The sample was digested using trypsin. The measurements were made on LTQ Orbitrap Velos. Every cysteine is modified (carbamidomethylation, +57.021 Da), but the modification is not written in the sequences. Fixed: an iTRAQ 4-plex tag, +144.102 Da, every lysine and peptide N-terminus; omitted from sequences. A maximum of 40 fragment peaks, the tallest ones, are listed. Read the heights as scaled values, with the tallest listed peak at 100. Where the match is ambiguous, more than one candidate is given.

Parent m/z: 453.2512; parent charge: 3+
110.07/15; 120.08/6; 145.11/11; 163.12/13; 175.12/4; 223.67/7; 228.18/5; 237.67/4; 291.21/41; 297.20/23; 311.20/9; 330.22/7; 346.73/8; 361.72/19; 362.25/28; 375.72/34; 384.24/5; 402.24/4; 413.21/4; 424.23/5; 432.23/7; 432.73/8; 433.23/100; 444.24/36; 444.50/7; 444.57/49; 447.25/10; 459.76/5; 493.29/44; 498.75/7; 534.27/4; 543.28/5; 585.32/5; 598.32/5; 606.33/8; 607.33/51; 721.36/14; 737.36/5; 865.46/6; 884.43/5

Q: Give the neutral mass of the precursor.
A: It comes to 1356.732 Da, via (m/z − 1.00728) × 3.

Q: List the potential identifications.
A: GKFEDMAK
How sure: 99%

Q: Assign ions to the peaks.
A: 291.21 is y1; 362.25 is y2; 493.29 is y3; 737.36 is y5; 884.43 is y6; 237.67 is b2++; 311.20 is b3++; 375.72 is b4++; 865.46 is b5; 433.23 is b5++; 498.75 is b6++; 534.27 is b7++; 424.23 is b5-H2O++; 447.25 is prec-H2O+++; 120.08 is imm. F; 145.11 is tag ion

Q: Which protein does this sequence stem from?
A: High mobility group protein B1 (HMGB1, P09429), residues 58 to 65; number of other genes with the same peptide: 2.

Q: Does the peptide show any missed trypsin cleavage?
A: The chain stayed uncut after K2, which makes 1.